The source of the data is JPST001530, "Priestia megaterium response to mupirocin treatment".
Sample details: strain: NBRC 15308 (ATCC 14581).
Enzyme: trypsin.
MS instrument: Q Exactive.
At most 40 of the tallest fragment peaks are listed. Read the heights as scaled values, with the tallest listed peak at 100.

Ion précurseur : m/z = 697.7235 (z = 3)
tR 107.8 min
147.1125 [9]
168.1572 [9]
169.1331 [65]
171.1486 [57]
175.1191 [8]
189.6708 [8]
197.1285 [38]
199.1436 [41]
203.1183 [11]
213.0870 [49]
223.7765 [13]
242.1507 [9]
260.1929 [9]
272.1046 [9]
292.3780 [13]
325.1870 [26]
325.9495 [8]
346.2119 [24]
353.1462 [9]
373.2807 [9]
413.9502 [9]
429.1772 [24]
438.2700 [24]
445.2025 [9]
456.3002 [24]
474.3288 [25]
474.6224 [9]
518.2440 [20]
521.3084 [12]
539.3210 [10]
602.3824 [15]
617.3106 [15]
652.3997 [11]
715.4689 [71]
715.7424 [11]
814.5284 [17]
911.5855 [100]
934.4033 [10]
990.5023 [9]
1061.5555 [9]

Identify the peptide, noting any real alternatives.
VVFMGTPDFSVPVLQTLLK
Match confidence: very strong, 99%

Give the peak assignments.
- y8, 911.5855
- y6, 715.4689
- internal VP-CO, 169.1331
- a2, 171.1486
- internal PD, 213.0870
- b2, 199.1436
- internal VP, 197.1285
- y4, 474.3288
- internal PVLQ, 438.2700
- b3, 346.2119
- y8^2+, 456.3002
- y7, 814.5284
- b6-H2O, 617.3106
- y5, 602.3824
- internal PVLQTL, 652.3997
- internal PVLQT, 539.3210
- internal LQ, 242.1507
- y2, 260.1929
- y3, 373.2807
- y1, 147.1125

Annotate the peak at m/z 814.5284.
The peak at m/z 814.5284 is the ion y7, which here means the last 7 residues (VLQTLLK), charge 1+.

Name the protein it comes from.
Methionyl-tRNA formyltransferase (fmt, A0A0B6AI95), residues 3 to 21.

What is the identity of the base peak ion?
The ion y8 accounts for m/z 911.5855: the last 8 residues (PVLQTLLK), charge 1+.

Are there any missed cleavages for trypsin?
No site was missed.